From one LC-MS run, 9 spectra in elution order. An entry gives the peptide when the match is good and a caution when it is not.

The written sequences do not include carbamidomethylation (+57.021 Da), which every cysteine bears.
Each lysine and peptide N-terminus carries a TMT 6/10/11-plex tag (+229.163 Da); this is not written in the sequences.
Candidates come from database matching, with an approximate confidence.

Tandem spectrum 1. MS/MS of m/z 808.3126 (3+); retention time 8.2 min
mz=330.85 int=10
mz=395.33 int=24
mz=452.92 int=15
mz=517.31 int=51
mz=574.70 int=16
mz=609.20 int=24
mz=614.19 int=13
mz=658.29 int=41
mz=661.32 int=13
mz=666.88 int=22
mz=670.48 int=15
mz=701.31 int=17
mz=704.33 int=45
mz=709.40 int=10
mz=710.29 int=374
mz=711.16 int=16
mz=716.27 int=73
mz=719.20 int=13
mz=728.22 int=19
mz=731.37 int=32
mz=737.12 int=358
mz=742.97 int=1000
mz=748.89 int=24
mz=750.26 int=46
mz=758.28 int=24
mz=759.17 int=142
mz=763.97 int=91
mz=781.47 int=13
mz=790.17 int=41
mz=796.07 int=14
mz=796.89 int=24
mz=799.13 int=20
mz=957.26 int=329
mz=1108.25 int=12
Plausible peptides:
* NS(+79.97)NSNS(+79.97)DS(+79.97)DEDEQRK 0.65
* NSNS(+79.97)NS(+79.97)DS(+79.97)DEDEQRK 0.30
The peaks do not settle the modification site.
Matched peaks (top candidate):
395.33 y4 2+
517.31 y6 2+
609.20 y8-H3PO4 2+
658.29 y8 2+
666.88 y9-H3PO4 2+
716.27 y9 2+
750.26 y10-H3PO4 2+
799.13 y10 2+
957.26 y13 2+

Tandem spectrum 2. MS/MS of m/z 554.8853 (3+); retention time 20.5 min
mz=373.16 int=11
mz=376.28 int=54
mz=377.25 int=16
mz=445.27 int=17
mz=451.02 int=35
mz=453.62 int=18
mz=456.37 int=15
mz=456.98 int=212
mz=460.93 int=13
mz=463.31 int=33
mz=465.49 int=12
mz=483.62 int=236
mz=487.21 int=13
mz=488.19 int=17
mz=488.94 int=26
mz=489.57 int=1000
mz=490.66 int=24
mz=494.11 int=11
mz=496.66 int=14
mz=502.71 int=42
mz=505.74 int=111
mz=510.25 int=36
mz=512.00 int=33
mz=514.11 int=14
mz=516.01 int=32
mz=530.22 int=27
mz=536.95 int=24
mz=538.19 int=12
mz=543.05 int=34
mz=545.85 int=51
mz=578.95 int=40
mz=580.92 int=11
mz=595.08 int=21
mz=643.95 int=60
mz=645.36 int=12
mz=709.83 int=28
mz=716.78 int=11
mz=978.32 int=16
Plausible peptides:
* APS(+79.97)AS(+79.97)DS(+79.97)DSK 0.60
* APS(+79.97)AS(+79.97)DSDS(+79.97)K 0.05
The peaks do not settle the modification site.
Matched peaks (top candidate):
376.28 y1
377.25 y1 isotope
463.31 y2

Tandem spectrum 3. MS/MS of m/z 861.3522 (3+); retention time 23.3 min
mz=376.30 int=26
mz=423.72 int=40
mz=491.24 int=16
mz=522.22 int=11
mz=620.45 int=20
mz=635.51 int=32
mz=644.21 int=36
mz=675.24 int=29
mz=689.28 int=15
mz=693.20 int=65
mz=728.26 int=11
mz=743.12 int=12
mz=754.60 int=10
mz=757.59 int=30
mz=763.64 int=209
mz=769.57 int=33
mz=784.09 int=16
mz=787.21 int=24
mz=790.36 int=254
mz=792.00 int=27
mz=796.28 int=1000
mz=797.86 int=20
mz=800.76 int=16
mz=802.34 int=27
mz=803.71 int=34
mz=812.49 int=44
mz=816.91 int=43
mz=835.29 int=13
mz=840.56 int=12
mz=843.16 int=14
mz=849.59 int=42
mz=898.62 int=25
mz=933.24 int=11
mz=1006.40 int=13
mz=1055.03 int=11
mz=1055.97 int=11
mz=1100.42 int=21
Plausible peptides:
* SGKNS(+79.97)QEDS(+79.97)EDS(+79.97)EDK 0.60
* S(+79.97)GKNSQEDS(+79.97)EDS(+79.97)EDK 0.25
* S(+79.97)GKNS(+79.97)QEDSEDS(+79.97)EDK 0.05
The peaks do not settle the modification site.
Matched peaks (top candidate):
376.30 y1
620.45 y3
635.51 b7 2+
644.21 b8-H3PO4 2+
787.21 y4
792.00 b10-H3PO4 2+
849.59 b11-H3PO4 2+
898.62 b11 2+
1100.42 y7-H3PO4

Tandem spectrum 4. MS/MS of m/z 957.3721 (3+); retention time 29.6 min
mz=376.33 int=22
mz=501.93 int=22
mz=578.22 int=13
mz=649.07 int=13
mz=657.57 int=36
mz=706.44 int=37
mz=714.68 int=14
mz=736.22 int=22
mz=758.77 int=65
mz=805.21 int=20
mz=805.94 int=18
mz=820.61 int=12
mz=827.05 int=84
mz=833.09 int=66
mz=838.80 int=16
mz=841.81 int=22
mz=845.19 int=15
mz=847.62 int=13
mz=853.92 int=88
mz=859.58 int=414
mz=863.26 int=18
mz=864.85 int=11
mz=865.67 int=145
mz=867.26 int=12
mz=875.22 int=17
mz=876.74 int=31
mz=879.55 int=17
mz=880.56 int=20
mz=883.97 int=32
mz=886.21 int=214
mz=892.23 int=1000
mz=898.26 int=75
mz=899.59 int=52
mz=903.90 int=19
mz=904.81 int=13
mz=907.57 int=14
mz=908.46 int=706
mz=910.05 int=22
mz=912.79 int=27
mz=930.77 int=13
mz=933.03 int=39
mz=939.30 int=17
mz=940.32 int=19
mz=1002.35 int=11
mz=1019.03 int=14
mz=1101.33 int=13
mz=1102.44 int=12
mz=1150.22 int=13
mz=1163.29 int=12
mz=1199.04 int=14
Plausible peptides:
* QRGS(+79.97)ET(+79.97)DT(+79.97)DS(+79.97)EIHESASDK 0.90
Matched peaks:
376.33 y1
501.93 y7 2+
657.57 y10-H3PO4 2+
706.44 y10 2+
853.92 y12 2+
865.67 y6
886.21 b12-H3PO4 2+

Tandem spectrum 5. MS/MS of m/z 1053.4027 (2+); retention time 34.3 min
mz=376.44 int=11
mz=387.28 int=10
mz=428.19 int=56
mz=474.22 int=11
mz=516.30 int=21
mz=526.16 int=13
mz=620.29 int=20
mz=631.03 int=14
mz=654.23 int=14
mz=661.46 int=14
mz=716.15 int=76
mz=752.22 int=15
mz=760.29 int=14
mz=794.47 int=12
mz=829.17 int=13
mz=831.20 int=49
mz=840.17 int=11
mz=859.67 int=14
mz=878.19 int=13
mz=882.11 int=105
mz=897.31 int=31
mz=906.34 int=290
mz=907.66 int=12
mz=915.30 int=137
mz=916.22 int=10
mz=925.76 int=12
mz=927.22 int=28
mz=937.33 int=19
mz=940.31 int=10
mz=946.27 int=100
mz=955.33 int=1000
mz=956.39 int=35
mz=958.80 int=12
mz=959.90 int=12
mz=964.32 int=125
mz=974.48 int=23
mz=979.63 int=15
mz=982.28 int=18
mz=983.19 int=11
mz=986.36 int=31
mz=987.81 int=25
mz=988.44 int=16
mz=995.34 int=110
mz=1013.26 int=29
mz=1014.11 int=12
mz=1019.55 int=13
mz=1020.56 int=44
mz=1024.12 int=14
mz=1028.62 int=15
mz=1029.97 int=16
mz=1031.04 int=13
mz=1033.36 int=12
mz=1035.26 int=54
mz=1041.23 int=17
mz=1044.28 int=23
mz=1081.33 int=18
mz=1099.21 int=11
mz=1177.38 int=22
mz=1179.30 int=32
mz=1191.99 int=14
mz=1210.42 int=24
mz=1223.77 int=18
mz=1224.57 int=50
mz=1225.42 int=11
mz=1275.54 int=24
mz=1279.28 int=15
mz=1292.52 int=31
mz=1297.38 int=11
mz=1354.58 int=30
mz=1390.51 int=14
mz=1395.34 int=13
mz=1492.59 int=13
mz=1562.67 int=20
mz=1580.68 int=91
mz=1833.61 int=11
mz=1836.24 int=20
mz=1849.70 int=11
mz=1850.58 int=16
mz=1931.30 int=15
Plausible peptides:
* S(+79.97)ESARGS(+79.97)DS(+79.97)EDEVLR 0.50
* SES(+79.97)ARGS(+79.97)DS(+79.97)EDEVLR 0.30
* S(+79.97)ES(+79.97)ARGSDS(+79.97)EDEVLR 0.05
The peaks do not settle the modification site.
Matched peaks (top candidate):
428.19 b2-H3PO4
516.30 y4
897.31 b6
927.22 y7
1044.28 precursor-H2O 2+
1081.33 b8-H3PO4
1179.30 b8
1562.67 y13-H2O
1580.68 y13
1833.61 b14-H3PO4

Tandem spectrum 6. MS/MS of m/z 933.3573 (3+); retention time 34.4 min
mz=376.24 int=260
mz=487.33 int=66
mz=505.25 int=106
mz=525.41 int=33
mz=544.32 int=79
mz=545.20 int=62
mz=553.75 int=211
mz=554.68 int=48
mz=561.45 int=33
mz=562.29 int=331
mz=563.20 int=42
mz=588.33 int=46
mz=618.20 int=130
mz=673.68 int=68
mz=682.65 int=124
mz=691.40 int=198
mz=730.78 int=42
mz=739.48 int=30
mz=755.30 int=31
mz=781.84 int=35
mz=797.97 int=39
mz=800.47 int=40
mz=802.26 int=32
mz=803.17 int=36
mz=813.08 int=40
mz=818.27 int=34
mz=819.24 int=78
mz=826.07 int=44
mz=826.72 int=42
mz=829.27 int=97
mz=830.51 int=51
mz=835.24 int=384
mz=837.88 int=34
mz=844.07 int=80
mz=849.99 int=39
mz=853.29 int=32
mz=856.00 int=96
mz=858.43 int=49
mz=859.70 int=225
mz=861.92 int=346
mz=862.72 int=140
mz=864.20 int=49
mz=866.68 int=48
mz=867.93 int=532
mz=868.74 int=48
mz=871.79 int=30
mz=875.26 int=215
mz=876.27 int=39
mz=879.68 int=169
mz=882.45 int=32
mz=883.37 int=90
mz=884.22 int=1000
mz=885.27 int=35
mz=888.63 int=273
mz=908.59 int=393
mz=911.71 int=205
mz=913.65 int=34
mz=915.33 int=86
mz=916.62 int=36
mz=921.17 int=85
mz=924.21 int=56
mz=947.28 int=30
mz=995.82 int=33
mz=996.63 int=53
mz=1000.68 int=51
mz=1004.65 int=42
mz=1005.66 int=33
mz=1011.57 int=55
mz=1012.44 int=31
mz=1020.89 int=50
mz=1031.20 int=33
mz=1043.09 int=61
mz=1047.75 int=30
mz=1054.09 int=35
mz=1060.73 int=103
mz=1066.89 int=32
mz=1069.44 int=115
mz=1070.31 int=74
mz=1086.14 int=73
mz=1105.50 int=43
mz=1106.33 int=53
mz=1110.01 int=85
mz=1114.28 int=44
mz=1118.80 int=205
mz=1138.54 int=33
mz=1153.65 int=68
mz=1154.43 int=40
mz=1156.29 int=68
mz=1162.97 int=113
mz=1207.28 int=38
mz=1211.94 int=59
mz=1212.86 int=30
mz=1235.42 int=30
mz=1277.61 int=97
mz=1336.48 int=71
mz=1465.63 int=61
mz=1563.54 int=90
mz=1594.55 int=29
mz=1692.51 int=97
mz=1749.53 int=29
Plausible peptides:
* TGVTS(+79.97)TS(+79.97)DS(+79.97)EEEGDDQEGEK 0.50
* TGVTS(+79.97)T(+79.97)SDS(+79.97)EEEGDDQEGEK 0.20
* TGVTS(+79.97)T(+79.97)S(+79.97)DSEEEGDDQEGEK 0.15
* TGVTST(+79.97)S(+79.97)DS(+79.97)EEEGDDQEGEK 0.05
The peaks do not settle the modification site.
Matched peaks (top candidate):
376.24 y1
505.25 y2
544.32 y3-H2O
553.75 y8 2+
562.29 y3
563.20 y3 isotope
588.33 b4
618.20 y9 2+
682.65 y10 2+
691.40 y4
755.30 b5
781.84 y12-H3PO4 2+
875.26 b13 2+
884.22 b14-H3PO4 2+
888.63 y13 2+
1110.01 b17-H2O 2+
1118.80 b17 2+
1162.97 b19-H3PO4 2+
1211.94 b19 2+
1235.42 y9
1336.48 b10-H3PO4
1563.54 b11
1594.55 b12-H3PO4
1692.51 b12
1749.53 b13

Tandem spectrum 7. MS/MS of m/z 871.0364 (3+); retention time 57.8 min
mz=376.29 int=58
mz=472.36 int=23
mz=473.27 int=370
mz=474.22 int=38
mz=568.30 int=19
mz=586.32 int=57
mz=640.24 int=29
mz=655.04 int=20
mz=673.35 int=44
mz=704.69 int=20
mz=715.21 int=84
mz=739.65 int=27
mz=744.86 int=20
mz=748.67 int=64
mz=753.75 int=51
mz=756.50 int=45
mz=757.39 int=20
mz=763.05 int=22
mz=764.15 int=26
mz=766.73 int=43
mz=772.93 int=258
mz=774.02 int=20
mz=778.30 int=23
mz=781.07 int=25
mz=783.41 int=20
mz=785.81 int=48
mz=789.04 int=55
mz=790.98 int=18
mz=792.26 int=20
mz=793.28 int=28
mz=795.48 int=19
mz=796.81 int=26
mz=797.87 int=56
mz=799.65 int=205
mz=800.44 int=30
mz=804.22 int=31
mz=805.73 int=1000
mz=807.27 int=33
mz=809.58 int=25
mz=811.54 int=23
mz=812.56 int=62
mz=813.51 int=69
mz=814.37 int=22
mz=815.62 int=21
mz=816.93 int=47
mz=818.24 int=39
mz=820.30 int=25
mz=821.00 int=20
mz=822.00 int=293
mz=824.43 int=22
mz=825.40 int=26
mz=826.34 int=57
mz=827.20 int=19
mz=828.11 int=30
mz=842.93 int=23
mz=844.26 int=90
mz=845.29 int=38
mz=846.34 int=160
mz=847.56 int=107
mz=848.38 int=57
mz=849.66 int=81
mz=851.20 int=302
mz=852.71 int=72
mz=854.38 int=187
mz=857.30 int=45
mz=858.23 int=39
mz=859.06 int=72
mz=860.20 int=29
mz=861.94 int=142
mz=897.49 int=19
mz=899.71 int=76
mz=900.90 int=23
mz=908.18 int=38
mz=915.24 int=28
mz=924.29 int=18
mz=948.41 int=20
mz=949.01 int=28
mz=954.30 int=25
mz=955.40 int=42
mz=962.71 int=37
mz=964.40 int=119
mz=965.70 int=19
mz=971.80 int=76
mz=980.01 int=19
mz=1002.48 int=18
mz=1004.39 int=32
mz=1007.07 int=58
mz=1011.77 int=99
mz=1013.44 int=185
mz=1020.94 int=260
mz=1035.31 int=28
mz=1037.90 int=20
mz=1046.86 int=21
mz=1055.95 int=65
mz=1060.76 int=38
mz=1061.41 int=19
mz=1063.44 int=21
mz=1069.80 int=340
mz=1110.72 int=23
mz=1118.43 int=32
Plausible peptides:
* TAS(+79.97)ETRS(+79.97)EGS(+79.97)EYEEIPK 0.25
* TASET(+79.97)RS(+79.97)EGS(+79.97)EYEEIPK 0.20
* T(+79.97)AS(+79.97)ETRSEGS(+79.97)EYEEIPK 0.15
* T(+79.97)ASETRS(+79.97)EGS(+79.97)EYEEIPK 0.10
The peaks do not settle the modification site.
Matched peaks (top candidate):
376.29 y1
473.27 y2
474.22 y2 isotope
586.32 y3
715.21 y4
753.75 b11-H3PO4 2+
844.26 y5
845.29 y5 isotope
899.71 b13-H3PO4 2+
955.40 b6
964.40 b14-H3PO4 2+
1013.44 b14 2+
1020.94 b15-H3PO4 2+
1069.80 b15 2+

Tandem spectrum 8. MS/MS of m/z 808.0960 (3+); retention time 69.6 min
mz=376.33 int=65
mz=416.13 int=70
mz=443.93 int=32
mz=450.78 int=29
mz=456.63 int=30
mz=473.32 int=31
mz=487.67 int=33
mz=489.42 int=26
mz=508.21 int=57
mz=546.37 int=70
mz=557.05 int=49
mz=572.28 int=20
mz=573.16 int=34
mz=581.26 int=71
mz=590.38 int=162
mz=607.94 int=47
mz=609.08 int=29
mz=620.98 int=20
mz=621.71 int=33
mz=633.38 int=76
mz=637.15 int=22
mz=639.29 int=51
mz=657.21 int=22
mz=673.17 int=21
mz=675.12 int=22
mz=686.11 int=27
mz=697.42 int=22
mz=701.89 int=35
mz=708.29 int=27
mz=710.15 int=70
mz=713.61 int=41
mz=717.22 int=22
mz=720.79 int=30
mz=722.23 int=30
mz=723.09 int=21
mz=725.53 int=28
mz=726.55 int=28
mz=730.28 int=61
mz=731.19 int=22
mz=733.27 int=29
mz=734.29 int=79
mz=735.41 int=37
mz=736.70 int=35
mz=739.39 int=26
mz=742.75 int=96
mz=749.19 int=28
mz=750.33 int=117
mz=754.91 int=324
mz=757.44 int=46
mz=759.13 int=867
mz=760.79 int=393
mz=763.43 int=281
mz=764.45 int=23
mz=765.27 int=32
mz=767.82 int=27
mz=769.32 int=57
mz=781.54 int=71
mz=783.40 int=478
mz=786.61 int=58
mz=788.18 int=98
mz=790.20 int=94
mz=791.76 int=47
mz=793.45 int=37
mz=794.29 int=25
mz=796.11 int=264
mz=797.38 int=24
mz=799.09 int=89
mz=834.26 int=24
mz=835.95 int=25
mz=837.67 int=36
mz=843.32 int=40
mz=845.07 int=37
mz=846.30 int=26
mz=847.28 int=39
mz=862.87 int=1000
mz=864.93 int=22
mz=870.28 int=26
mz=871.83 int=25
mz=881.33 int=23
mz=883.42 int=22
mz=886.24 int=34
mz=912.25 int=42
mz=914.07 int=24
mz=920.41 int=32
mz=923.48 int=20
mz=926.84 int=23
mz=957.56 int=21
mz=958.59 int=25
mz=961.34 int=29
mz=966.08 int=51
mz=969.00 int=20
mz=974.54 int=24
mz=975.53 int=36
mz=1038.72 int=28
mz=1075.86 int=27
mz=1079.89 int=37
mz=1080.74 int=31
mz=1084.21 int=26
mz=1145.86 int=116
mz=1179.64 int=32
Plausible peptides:
* SRPSPGTPTS(+79.97)PSNLTSGLK 0.90
Matched peaks:
376.33 y1
473.32 b2
489.42 y2
546.37 y3
590.38 b10-H3PO4 2+
633.38 y4
783.40 a6
788.18 b13 2+
796.11 b14-H3PO4 2+
1145.86 y9
1179.64 b10-H3PO4

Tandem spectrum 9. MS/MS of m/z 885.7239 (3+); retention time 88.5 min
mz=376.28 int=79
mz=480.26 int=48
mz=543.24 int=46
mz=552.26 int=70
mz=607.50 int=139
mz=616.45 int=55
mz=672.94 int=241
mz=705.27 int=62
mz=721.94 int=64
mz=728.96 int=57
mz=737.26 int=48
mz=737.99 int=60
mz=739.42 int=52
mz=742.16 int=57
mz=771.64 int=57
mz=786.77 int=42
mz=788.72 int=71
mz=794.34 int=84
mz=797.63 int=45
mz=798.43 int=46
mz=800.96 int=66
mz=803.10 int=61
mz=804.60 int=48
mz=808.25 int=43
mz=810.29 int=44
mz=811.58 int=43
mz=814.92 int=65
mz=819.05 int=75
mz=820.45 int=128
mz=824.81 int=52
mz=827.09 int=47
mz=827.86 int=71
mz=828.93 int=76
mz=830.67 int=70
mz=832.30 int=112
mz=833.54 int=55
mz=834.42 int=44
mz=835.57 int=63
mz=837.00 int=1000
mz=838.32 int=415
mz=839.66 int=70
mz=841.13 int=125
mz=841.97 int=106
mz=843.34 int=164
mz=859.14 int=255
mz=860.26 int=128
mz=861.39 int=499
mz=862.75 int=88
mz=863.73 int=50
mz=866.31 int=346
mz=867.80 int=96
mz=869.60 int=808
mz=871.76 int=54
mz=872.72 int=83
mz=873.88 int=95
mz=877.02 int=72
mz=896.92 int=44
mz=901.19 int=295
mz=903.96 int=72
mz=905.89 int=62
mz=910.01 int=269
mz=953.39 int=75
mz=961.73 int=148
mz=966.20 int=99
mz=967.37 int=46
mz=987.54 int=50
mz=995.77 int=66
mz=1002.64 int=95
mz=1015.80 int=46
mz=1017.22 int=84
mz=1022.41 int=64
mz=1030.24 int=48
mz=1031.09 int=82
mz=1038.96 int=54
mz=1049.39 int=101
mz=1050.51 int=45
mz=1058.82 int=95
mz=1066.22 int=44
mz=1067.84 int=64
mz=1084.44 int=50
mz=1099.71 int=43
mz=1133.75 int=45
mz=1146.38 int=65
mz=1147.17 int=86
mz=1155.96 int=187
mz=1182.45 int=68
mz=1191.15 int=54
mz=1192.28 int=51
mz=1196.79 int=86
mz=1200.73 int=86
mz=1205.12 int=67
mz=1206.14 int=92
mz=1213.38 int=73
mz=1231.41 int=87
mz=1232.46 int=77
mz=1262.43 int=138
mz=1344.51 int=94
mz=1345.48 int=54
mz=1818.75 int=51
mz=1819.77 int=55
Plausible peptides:
* IDEDGENTQIEDTEPMS(+79.97)PVLN 0.90
Matched peaks:
672.94 b10 2+
737.26 b11 2+
837.00 y7
910.01 b14 2+
966.20 y8
967.37 y8 isotope
1049.39 y9-H2O
1050.51 y9-H2O isotope
1058.82 b17-H3PO4 2+
1084.44 y10-H3PO4
1155.96 b18 2+
1182.45 y10
1231.41 b9
1232.46 b9 isotope
1262.43 b20 2+
1344.51 b10
1345.48 b10 isotope
1818.75 b14
1819.77 b14 isotope

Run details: Origin (species): Homo sapiens. The study examines how short (3 h) amino acid withdrawal remodels the phosphoproteome of cytosolic and nuclear fractions of HEK293T cells. Fractionated samples from fed and starved cells were combined by TMT labelling, enriched for phosphopeptides and split into high-pH fractions. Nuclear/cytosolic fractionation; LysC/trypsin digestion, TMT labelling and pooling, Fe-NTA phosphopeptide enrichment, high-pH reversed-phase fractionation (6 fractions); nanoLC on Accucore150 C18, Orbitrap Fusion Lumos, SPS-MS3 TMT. Sample details: strain: HEK293T; material: cells; extract: phosphopeptide enrichment (Fe-NTA); fraction: 1. The digesting enzyme was trypsin. Run on Orbitrap Fusion Lumos, fragmented with CID. MS2 resolution: low (0.5 m/z tolerance).